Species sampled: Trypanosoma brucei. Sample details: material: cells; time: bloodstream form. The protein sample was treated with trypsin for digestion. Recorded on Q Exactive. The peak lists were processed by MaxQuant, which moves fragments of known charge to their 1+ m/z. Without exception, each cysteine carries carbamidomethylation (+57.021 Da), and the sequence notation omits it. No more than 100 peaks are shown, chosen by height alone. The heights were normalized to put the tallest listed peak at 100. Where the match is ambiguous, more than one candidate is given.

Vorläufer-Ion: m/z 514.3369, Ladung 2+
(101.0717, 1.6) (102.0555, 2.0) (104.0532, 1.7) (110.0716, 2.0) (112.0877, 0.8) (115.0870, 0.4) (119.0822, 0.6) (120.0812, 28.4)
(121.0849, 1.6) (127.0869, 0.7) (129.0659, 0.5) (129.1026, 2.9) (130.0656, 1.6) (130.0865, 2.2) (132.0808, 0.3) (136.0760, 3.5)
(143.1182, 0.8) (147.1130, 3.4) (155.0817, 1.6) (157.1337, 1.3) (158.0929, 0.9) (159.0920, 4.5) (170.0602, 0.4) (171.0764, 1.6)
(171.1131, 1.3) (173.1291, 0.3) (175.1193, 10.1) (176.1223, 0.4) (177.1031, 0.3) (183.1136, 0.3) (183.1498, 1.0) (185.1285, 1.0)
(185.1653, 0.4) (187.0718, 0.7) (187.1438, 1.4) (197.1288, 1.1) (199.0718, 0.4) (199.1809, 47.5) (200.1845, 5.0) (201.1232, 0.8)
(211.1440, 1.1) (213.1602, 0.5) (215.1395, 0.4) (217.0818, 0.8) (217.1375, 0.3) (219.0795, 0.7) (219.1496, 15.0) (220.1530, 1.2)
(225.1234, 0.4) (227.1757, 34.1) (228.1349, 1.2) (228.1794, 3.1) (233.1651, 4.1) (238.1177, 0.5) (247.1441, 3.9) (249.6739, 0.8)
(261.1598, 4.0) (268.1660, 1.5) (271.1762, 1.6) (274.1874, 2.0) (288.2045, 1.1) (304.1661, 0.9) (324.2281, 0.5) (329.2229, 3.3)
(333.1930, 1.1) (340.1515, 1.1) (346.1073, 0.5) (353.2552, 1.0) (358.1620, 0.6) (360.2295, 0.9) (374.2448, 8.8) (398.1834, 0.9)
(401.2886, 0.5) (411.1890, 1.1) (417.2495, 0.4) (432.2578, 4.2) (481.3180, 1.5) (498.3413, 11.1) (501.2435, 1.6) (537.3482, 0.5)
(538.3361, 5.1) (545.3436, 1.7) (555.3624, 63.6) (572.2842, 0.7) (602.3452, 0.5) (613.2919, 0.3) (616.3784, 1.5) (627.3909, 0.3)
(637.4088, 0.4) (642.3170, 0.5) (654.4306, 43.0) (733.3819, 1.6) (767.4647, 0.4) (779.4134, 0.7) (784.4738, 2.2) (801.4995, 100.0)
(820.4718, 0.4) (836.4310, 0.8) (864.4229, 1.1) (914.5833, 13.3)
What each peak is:
175.1193: y(1)+
288.2045: y(2)+
401.2886: y(3)+
498.3413: y(4)+
249.6739: y(4)++
555.3624: y(5)+
654.4306: y(6)+
801.4995: y(7)+
914.5833: y(8)+
227.1757: b(2)+
374.2448: b(3)+
627.3909: b(6)+
158.0929: y(1)-NH3+
271.1762: y(2)-NH3+
481.3180: y(4)-NH3+
538.3361: y(5)-NH3+
637.4088: y(6)-NH3+
784.4738: y(7)-NH3+
199.1809: a(2)+
127.0869: internal GP-CO
155.0817: internal GP
183.1498: internal PL-CO
211.1440: internal PL
219.1496: internal FV-CO
233.1651: internal LF-CO
247.1441: internal FV
261.1598: internal LF
268.1660: internal GPL
304.1661: internal FVG
324.2281: internal PLL
360.2295: internal LFV
417.2495: internal LFVG
112.0877: imm. R-NH3
120.0812: imm. F
121.0849: imm. F isotope
176.1223: y(1)+ isotope
200.1845: a(2)+ isotope
220.1530: internal FV-CO isotope
228.1794: b(2)+ isotope
Candidate peptides: {"ILFVGPLLR": "99%"}
Monoisotopic mass: 1026.6590 Da
Error: +0.3 ppm
Backbone bonds with an ion: 8 of 8
Protein's organism: Trypanosoma brucei
Precursor neutral mass: 1026.659 Da
Order not shown by the fragments: none